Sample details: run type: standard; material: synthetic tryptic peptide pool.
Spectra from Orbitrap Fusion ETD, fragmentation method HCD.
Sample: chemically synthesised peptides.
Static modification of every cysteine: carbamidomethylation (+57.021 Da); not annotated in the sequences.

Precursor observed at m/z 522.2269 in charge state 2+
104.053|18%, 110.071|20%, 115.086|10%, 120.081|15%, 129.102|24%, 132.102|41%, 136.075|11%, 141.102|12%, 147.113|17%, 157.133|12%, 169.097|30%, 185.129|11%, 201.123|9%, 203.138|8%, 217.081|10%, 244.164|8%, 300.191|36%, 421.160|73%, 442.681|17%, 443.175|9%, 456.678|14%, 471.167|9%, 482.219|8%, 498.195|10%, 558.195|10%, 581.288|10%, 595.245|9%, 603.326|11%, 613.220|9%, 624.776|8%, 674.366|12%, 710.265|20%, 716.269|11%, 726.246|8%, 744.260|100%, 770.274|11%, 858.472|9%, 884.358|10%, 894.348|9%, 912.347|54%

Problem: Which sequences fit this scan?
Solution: MDSHSGEPAL
Certainty: 0.99

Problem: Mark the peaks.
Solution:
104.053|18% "immonium M", 110.071|20% "immonium H", 115.086|10% "unassigned", 120.081|15% "unassigned", 129.102|24% "unassigned", 132.102|41% "y1", 136.075|11% "unassigned", 141.102|12% "int. PA-28", 147.113|17% "unassigned", 157.133|12% "unassigned", 169.097|30% "int. PA", 185.129|11% "y2-18", 201.123|9% "unassigned", 203.138|8% "y2", 217.081|10% "unassigned", 244.164|8% "unassigned", 300.191|36% "y3", 421.160|73% "b8^2", 442.681|17% "unassigned", 443.175|9% "a4", 456.678|14% "b9^2", 471.167|9% "b4", 482.219|8% "unassigned", 498.195|10% "unassigned", 558.195|10% "b5", 581.288|10% "unassigned", 595.245|9% "unassigned", 603.326|11% "unassigned", 613.220|9% "unassigned", 624.776|8% "unassigned", 674.366|12% "unassigned", 710.265|20% "unassigned", 716.269|11% "a7", 726.246|8% "b7-18", 744.260|100% "b7", 770.274|11% "unassigned", 858.472|9% "unassigned", 884.358|10% "a9", 894.348|9% "b9-18", 912.347|54% "b9"

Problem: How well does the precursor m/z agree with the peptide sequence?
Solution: By calculation the m/z is 522.2268, which means an error of +0.3 ppm.

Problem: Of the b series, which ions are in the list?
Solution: b4, b5, b7, b8 and b9.